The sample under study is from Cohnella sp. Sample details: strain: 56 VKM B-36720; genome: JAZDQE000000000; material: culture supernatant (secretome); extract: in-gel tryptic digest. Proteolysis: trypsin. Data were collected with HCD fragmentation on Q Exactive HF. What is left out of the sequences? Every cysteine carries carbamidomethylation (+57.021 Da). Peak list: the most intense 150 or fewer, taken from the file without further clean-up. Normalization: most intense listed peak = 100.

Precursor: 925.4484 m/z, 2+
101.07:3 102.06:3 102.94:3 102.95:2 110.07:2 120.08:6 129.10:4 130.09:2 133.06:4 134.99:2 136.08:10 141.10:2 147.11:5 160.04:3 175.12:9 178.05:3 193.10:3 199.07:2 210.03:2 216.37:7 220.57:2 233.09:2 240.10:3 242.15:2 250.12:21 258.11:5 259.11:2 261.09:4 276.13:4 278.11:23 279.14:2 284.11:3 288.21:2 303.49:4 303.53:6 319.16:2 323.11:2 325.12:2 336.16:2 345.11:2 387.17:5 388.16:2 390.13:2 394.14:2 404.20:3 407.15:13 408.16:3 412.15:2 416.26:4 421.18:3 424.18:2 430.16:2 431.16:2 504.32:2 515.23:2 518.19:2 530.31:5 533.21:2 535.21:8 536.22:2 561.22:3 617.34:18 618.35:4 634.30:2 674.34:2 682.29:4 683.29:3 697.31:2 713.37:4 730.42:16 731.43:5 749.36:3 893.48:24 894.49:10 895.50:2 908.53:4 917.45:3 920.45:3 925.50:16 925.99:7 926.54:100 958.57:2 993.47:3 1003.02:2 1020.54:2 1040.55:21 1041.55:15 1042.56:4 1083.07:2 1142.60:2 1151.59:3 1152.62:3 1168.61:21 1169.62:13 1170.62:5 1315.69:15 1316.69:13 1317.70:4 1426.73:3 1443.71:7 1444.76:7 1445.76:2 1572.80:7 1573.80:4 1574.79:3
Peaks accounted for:
  175.12 y1
  288.21 y2
  416.26 y4
  530.31 y5
  617.34 y6
  730.42 y7
  893.48 y8
  1040.55 y9
  1168.61 y10
  1315.69 y11
  1443.71 y12
  1572.80 y13
  278.11 b2
  407.15 b3
  535.21 b4
  682.29 b5
  1151.59 y10-NH3
  1426.73 y12-NH3
  713.37 y12-H2O++
  261.09 b2-NH3
  390.13 b3-NH3
  518.19 b4-NH3
  250.12 a2
  240.10 internal-EQ-H2O
  242.15 internal-GAI
  258.11 internal-EQ
  276.13 internal-QF
  421.18 internal-YEQ
  101.07 Q immonium
  102.06 E immonium
  120.08 F immonium
  136.08 Y immonium
  408.16 b3 iso1
  894.49 y8 iso1
  1041.55 y9 iso1
  1042.56 y9 iso2
  1169.62 y10 iso1
  1170.62 y10 iso2
  1316.69 y11 iso1
  1317.70 y11 iso2
  1573.80 y13 iso1
  1574.79 y13 iso2
Rank 1: NYEQFQFYLSNGAIR (confidence 0.99)
Modified residues: none; Molecular formula: C85H120N22O25; Theoretical neutral mass: 1848.8795 Da; Precursor error: +1.5 ppm; Matched intensity: 55%; Bonds covered: 12 of 14; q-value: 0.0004; Residues the ladder does not order: N1-Y2, G12-A13